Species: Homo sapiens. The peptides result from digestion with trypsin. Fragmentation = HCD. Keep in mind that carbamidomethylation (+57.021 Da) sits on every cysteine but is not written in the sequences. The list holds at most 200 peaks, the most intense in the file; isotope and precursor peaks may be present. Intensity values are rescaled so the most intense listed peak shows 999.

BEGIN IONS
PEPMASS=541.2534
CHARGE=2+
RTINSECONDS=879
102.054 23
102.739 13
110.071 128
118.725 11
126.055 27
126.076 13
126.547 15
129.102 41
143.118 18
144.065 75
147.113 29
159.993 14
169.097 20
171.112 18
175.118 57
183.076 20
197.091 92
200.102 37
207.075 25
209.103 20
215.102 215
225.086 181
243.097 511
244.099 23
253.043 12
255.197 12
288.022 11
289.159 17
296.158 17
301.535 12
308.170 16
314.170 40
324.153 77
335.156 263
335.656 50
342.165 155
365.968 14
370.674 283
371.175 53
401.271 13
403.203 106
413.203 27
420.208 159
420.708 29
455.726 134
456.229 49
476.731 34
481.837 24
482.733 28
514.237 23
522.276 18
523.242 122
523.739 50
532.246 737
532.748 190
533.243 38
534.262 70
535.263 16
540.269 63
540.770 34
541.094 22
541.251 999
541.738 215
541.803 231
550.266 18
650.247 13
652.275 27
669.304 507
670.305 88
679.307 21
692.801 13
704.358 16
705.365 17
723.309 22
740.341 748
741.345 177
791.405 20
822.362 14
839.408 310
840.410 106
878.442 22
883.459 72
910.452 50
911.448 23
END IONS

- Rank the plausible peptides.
  1) [Acetyl]-EAVAHENNR (confident)

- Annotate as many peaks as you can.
  * 541.251 = precursor++
* 740.341 = y6
* 532.246 = y4
* 243.097 = b2
* 669.304 = y5
* 839.408 = y7
* 370.674 = y6++
* 335.156 = y5++
* 215.102 = a2
* 225.086 = b2-H2O
* 741.345 = y6 13C
* 420.208 = y7++
* 342.165 = b3
* 455.726 = y8++
* 110.071 = H immonium
* 403.203 = y3
* 840.410 = y7 13C
* 670.305 = y5 13C
* 324.153 = b3-H2O
* 144.065 = a1
* 175.118 = y1
* 371.175 = y6++ 13C
* 335.656 = y5++ 13C
* 910.452 = y8
* 456.229 = y8++ 13C
* 314.170 = a3
* 420.708 = y7++ 13C
* 413.203 = b4
* 652.275 = y5-NH3
* 244.099 = b2 13C
* 911.448 = y8 13C
* 102.054 = E immonium
* 514.237 = y4-H2O
* 723.309 = y6-NH3
* 679.307 = b6
* 209.103 = int AH
* 143.118 = int AV-CO
* 171.112 = int AV
* 289.159 = y2
* 308.170 = int VAH

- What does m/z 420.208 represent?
  m/z 420.208 is labelled y7++, which refers to the last 7 residues (VAHENNR), charge 2+.